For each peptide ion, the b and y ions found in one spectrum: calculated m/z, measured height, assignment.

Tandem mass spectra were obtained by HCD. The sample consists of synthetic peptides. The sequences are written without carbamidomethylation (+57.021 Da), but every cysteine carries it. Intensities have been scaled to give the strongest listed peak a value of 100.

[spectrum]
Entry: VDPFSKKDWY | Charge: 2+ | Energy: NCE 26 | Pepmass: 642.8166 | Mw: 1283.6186
182.081(1%) "y1"
215.103(5%) "b2"
312.155(1%) "b3"
368.160(12%) "y2"
413.708(1%) "y6^2"
459.240(1%) "b8^2"
483.187(1%) "y3"
487.243(2%) "y7^2"
535.769(100%) "y8^2"
546.256(1%) "b5"
552.280(2%) "b9^2"
593.282(11%) "y9^2"
611.282(1%) "y4"
674.351(1%) "b6"
739.377(1%) "y5"
802.446(1%) "b7"
826.409(3%) "y6"
917.473(1%) "b8"
973.478(2%) "y7"
1070.531(4%) "y8"
1103.552(1%) "b9"
1185.557(1%) "y9"

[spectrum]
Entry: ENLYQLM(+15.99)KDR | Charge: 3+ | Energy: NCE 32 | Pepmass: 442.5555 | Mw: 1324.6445
175.119(88%) "y1"
209.624(4%) "y3^2"
244.093(19%) "b2"
283.142(22%) "y4^2"
290.146(31%) "y2"
339.684(34%) "y5^2"
403.713(47%) "y6^2"
418.241(49%) "y3"
485.245(100%) "y7^2"
541.787(24%) "y8^2"
565.276(42%) "y4"
598.808(6%) "y9^2"
678.360(62%) "y5"
806.419(26%) "y6"
969.482(5%) "y7"

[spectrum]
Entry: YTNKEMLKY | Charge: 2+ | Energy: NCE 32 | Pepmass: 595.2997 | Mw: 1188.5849
182.081(47%) "y1"
265.118(40%) "b2"
310.176(100%) "y2"
379.161(9%) "b3"
406.223(4%) "y6^2"
423.260(15%) "y3"
463.244(16%) "y7^2"
504.763(16%) "b8^2"
507.256(18%) "b4"
513.768(63%) "y8^2"
554.301(18%) "y4"
636.299(45%) "b5"
683.343(27%) "y5"
767.339(66%) "b6"
811.438(30%) "y6"
880.423(84%) "b7"
925.481(61%) "y7"
1008.518(7%) "b8"
1026.529(46%) "y8"

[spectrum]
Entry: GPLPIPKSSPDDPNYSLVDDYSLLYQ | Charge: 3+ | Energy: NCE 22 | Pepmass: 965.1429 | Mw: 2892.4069
147.076(57%) "y1"
268.166(4%) "b3"
310.140(100%) "y2"
423.224(14%) "y3"
478.302(29%) "b5"
602.814(2%) "b12^2"
789.894(9%) "b15^2"
833.410(4%) "b16^2"
939.486(8%) "b18^2"
1054.513(3%) "b20^2"
1115.526(6%) "y9"
1204.621(4%) "b12"
1228.610(7%) "y10"
1292.645(22%) "b24^2"
1374.176(7%) "b25^2"

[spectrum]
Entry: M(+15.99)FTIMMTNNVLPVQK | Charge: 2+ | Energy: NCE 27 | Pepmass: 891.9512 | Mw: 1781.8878
147.113(1%) "y1"
275.171(9%) "y2"
295.111(24%) "b2"
396.159(15%) "b3"
471.293(100%) "y4"
509.243(6%) "b4"
584.377(15%) "y5"
640.283(5%) "b5"
683.445(1%) "y6"
771.324(2%) "b6"
797.488(5%) "y7"
911.531(10%) "y8"
1012.579(21%) "y9"
1143.619(23%) "y10"
1199.526(8%) "b10"
1274.660(33%) "y11"
1312.610(5%) "b11"
1387.744(11%) "y12"
1488.791(8%) "y13"

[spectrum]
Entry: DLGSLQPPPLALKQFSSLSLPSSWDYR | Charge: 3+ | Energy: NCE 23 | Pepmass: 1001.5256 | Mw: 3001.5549
175.119(1%) "y1"
229.118(4%) "b2"
286.140(4%) "b3"
338.182(9%) "y2"
373.172(12%) "b4"
453.209(1%) "y3"
455.706(2%) "y7^2"
486.256(11%) "b5"
512.248(1%) "y8^2"
614.314(23%) "b6"
639.289(1%) "y4"
665.890(1%) "b13^2"
711.367(2%) "b7"
726.321(1%) "y5"
729.919(1%) "b14^2"
803.454(1%) "b15^2"
808.420(1%) "b8"
813.353(1%) "y6"
846.970(1%) "b16^2"
890.486(1%) "b17^2"
900.949(1%) "y15^2"
910.405(36%) "y7"
947.028(1%) "b18^2"
957.491(1%) "y16^2"
990.544(2%) "b19^2"
993.010(1%) "y17^2"
1018.557(1%) "b10"
1023.489(5%) "y8"
1047.086(1%) "b20^2"
1089.594(1%) "b11"
1098.078(3%) "y19^2"
1110.521(9%) "y9"
1146.605(9%) "y20^2"
1195.131(100%) "y21^2"
1202.678(1%) "b12"
1223.605(2%) "y10"
1259.160(5%) "y22^2"
1310.638(2%) "y11"
1315.703(2%) "y23^2"
1359.219(1%) "y24^2"
1387.729(1%) "y25^2"
1397.670(2%) "y12"
1458.832(1%) "b14"
1544.738(1%) "y13"
1672.797(1%) "y14"
1800.891(1%) "y15"

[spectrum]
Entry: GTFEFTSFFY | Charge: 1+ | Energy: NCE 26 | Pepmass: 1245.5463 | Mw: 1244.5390
182.081(3%) "y1"
306.145(15%) "b3"
329.150(52%) "y2"
435.187(83%) "b4"
476.218(36%) "y3"
563.250(12%) "y4"
582.256(85%) "b5"
664.298(33%) "y5"
683.304(83%) "b6"
770.336(92%) "b7"
811.366(26%) "y6"
917.404(100%) "b8"
1064.472(56%) "b9"
1087.477(5%) "y8"

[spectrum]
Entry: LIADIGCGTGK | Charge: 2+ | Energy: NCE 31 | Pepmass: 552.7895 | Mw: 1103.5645
147.113(15%) "y1"
204.134(4%) "y2"
227.175(32%) "b2"
298.213(7%) "b3"
362.203(4%) "y4"
404.187(3%) "y8^2"
413.239(8%) "b4"
522.234(5%) "y5"
579.255(23%) "y6"
692.340(21%) "y7"
800.397(4%) "b8"
807.367(19%) "y8"
878.404(100%) "y9"
991.488(6%) "y10"

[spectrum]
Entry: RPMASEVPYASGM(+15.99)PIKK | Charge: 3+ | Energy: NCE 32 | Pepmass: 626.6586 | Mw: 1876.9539
147.113(5%) "y1"
254.161(1%) "b2"
275.208(6%) "y2"
336.660(4%) "b6^2"
385.202(1%) "b3"
386.195(9%) "b7^2"
388.720(3%) "y7^2"
424.239(4%) "y8^2"
434.721(9%) "b8^2"
456.239(4%) "b4"
485.345(13%) "y4"
505.771(4%) "y9^2"
516.253(2%) "b9^2"
543.271(5%) "b5"
551.771(2%) "b10^2"
554.297(46%) "y10^2"
603.831(2%) "y11^2"
632.380(1%) "y5"
672.313(99%) "b6"
689.401(8%) "y6"
771.382(100%) "b7"
776.433(24%) "y7"
847.471(36%) "y8"
1010.534(18%) "y9"
1031.498(6%) "b9"
1102.535(2%) "b10"
1107.587(19%) "y10"
1393.624(1%) "b13"

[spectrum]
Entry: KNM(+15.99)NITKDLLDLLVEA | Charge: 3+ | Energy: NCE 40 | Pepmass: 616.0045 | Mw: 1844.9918
219.098(29%) "y2"
243.145(6%) "b2"
309.157(4%) "b5^2"
318.166(12%) "y3"
390.181(6%) "b3"
481.242(31%) "b8^2"
504.223(8%) "b4"
537.784(46%) "b9^2"
594.326(31%) "b10^2"
615.353(6%) "y11^2"
617.308(37%) "b5"
651.840(100%) "b11^2"
708.382(45%) "b12^2"
718.355(28%) "b6"
764.924(6%) "b13^2"
846.450(10%) "b7"
961.477(20%) "b8"
1074.561(13%) "b9"
1187.645(5%) "b10"
1302.672(5%) "b11"

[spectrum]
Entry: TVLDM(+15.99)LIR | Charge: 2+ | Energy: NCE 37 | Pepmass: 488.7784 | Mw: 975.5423
175.119(54%) "y1"
201.123(100%) "b2"
274.665(2%) "y4^2"
288.203(17%) "y2"
314.207(1%) "b3"
332.178(1%) "y5^2"
388.720(4%) "y6^2"
401.287(21%) "y3"
429.234(1%) "b4"
548.323(38%) "y4"
663.349(62%) "y5"
776.433(79%) "y6"
875.502(2%) "y7"